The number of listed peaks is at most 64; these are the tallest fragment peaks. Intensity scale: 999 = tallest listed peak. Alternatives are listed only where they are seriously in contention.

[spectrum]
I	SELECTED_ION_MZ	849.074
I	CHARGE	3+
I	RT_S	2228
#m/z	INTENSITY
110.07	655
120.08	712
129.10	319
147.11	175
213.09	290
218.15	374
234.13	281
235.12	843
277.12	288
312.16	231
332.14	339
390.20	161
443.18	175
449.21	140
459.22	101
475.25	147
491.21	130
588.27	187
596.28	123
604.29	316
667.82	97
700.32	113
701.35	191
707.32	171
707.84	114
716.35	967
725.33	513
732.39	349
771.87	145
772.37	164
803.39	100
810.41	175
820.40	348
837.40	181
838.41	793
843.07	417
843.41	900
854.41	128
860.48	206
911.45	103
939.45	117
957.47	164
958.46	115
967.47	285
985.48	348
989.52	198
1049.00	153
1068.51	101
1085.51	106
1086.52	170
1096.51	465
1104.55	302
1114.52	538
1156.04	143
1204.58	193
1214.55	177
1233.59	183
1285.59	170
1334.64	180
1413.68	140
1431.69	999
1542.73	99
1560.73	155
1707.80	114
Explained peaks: 147.11 (y1 +K) | 218.15 (y2 +A) | 475.25 (y4 +QE) | 604.29 (y5 +E) | 732.39 (y6 +K) | 860.48 (y7 +K) | 989.52 (y8 +E) | 1104.55 (y9 +D) | 1233.59 (y10 +E) | 1334.64 (y11 +T) | 667.82 (y11(2+)) | 1431.69 (y12 +P) | 716.35 (y12(2+)) | 1560.73 (y13 +E) | 1707.80 (y14 +F) | 854.41 (y14(2+)) | 1049.00 (y17(2+) +FEL) | 1156.04 (y19(2+) +DV) | 1204.58 (y20(2+) +P) | 803.39 (y20(3+)) | 235.12 (b2 +HP) | 449.21 (b4 +DV) | 596.28 (b5 +F) | 725.33 (b6 +E) | 838.41 (b7 +L) | 985.48 (b8 +F) | 1114.52 (b9 +E) | 129.10 (y1-H2O) | 1413.68 (y12-H2O) | 707.84 (y12-NH3(2+)) | 1542.73 (y13-H2O) | 771.87 (y13-H2O(2+)) | 332.14 (b3-H2O) | 707.32 (b6-H2O) | 820.40 (b7-H2O) | 967.47 (b8-H2O) | 1096.51 (b9-H2O) | 810.41 (a7) | 1086.52 (a9) | 843.07 (parent-H2O(3+)) | 843.41 (parent-NH3(3+)) | 213.09 (internal-PD) | 277.12 (internal-FE) | 312.16 (internal-PDV) | 390.20 (internal-FEL) | 443.18 (internal-PTED) | 459.22 (internal-PDVF) | 491.21 (internal-DVFE) | 588.27 (internal-PDVFE) | 700.32 (internal-PTEDEK) | 701.35 (internal-PDVFEL) | 110.07 (imm. H) | 120.08 (imm. F) | 772.37 (y13-H2O(2+)+i)
Peptide call: HPDVFELFEPTEDEKKEQEAK (0.99)
PTMs: none | Formula: C113H169N27O40 | Intensity explained: 91% | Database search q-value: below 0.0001 | Protein's organism: Prevotella intermedia | Stretches of unproven order: D3-V4, Q18-E19

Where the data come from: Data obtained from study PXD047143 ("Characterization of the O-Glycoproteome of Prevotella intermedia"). Sample: Prevotella intermedia ATCC 25611 = DSM 20706. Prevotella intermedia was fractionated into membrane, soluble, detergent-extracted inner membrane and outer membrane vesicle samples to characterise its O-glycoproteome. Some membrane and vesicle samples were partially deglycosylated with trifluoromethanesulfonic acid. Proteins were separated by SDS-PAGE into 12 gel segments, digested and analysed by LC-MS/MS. Sample details: strain: ATCC 25611. Digested with trypsin. Acquisition was done on Orbitrap Fusion Lumos.